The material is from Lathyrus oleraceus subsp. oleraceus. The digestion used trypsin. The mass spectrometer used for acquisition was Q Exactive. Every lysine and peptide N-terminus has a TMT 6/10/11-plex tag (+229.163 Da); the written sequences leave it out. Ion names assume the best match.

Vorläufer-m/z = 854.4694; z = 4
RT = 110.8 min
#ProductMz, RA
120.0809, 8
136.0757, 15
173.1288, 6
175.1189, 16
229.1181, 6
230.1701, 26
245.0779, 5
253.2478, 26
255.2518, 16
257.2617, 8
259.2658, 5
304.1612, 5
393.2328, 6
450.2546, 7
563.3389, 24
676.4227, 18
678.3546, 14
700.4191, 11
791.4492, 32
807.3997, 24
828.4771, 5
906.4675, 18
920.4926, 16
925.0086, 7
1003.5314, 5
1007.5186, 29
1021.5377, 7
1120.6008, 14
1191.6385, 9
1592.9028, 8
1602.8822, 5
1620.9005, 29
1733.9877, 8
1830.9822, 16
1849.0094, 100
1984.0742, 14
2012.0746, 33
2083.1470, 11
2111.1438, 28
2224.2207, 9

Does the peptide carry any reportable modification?
The answer is no.

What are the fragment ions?
175.1189 is y1 +R, 304.1612 is y2 +E, 678.3546 is y5 +NFL, 807.3997 is y6 +E, 906.4675 is y7 +V, 1007.5186 is y8 +T, 1120.6008 is y9 +L, 1191.6385 is y10 +A, 393.2328 is b1 +Y, 450.2546 is b2 +G, 563.3389 is b3 +L, 676.4227 is b4 +L, 791.4492 is b5 +D, 920.4926 is b6 +E, 1021.5377 is b7 +T, 1620.9005 is b10 +QNK, 1733.9877 is b11 +L, 1849.0094 is b12 +D, 925.0086 is b12++, 2012.0746 is b13 +Y, 2111.1438 is b14 +V, 2224.2207 is b15 +L, 1003.5314 is b7-H2O, 1602.8822 is b10-H2O, 1592.9028 is a10, 1984.0742 is a13, 2083.1470 is a14, 229.1181 is internal LD, 245.0779 is internal DE, 700.4191 is internal NKLD, 120.0809 is imm(F), 136.0757 is imm(Y), 230.1701 is intact tag

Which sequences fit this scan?
1. YGLLDETQNKLDYVLALTVENFLER - 99%

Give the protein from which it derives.
40S ribosomal protein S9-2 (KIW84_041682, A0A9D4XAX4, Pisum sativum), residues 238 to 262 (not unique: other genes encoding it, 1).

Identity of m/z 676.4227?
The m/z 676.4227 peak is b4, meaning the first 4 residues (YGLL), charge 1+.